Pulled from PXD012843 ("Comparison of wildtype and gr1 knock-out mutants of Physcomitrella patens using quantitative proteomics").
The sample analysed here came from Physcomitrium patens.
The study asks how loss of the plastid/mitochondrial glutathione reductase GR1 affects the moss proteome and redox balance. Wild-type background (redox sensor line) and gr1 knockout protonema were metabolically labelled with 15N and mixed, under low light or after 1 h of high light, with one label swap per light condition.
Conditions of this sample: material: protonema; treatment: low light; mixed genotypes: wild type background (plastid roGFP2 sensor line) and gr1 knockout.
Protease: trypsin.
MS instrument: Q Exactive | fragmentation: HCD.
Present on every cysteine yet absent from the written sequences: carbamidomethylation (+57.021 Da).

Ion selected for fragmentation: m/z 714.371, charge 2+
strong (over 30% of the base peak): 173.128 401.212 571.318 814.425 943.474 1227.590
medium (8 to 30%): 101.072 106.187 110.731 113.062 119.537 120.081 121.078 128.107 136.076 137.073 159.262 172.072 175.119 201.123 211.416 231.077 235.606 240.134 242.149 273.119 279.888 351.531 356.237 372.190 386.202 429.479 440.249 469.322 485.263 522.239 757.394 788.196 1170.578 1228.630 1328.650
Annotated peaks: 175.119 is y1 +R; 401.212 is y3 +PE; 571.318 is y5 +GL; 757.394 is y6 +W; 814.425 is y7 +G; 943.474 is y8 +E; 1170.578 is y10 +NL; 1227.590 is y11 +G; 1328.650 is y12 +T; 201.123 is b2 +VT; 372.190 is b4 +GN; 485.263 is b5 +L; 240.134 is b3-H2O; 173.128 is a2; 172.072 is int. GN; 273.119 is int. TGN; 386.202 is int. TGNL
Proposed peptide: VTGNLEGWGLPER
Chance of being right: 0.99
Other contenders: none
PTMs: none; Calculated mass: 1426.7205 Da; Cleavages seen: 10 of 12; From protein: Cysteine synthase 1 (LOC112292369, A9TXJ4); Residues: 298-310; Protein's organism: Physcomitrium patens; Neutral mass: 1426.727 Da; Residues whose order the peaks leave open: G9-L10, P11-E12